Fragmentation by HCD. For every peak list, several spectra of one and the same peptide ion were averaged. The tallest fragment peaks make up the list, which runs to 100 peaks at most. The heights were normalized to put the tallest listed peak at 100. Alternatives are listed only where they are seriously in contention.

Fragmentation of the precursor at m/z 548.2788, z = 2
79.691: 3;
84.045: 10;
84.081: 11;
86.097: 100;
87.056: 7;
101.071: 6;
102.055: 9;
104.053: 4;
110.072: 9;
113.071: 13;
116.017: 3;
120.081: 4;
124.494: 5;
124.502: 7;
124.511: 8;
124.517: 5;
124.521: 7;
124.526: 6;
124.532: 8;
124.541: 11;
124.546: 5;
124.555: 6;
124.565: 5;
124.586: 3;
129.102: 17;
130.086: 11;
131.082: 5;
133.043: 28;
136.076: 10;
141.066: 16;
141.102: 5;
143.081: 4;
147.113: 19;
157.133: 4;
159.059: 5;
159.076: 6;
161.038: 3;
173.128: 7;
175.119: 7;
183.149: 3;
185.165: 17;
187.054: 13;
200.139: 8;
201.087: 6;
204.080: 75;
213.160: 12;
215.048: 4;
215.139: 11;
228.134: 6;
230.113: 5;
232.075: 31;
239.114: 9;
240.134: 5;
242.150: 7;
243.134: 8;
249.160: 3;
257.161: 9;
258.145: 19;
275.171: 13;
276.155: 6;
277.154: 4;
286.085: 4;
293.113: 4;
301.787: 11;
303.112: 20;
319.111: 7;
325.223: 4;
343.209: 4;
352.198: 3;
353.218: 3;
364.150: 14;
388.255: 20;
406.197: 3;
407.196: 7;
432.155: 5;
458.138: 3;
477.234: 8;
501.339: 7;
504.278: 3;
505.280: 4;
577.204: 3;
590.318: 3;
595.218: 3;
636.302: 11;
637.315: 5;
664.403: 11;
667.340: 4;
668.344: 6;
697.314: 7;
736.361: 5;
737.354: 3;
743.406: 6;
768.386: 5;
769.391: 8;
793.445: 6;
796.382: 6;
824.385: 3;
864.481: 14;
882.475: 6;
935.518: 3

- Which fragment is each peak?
  86.097: imm L/I
204.080: a2
232.075: b2
133.043: a1
388.255: y3
303.112: b3
147.113: y1
258.145: y2-NH3
129.102: y1-H2O
364.150: AEY internal
864.481: y7
275.171: y2
84.081: imm K-NH3
130.086: y1-NH3
664.403: y5
136.076: imm Y
84.045: imm E-H2O
257.161: y2-H2O
102.055: imm E
477.234: AEYI internal
242.150: LQ internal
501.339: y4
101.071: imm Q
793.445: y6
201.087: AE internal
432.155: b4
293.113: EY internal
277.154: YI internal
143.081: AA internal
935.518: y8
577.204: b5-H2O
406.197: EYI internal
595.218: b5
249.160: YI-CO internal

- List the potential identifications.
  C(+57.02)AAEYILQK [very strong, 99%]

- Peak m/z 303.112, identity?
  What appears at m/z 303.112 is b3, namely the first 3 residues (CAA), charge 1+.

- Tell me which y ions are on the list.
  y1, y2, y3, y4, y5, y6, y7 and y8.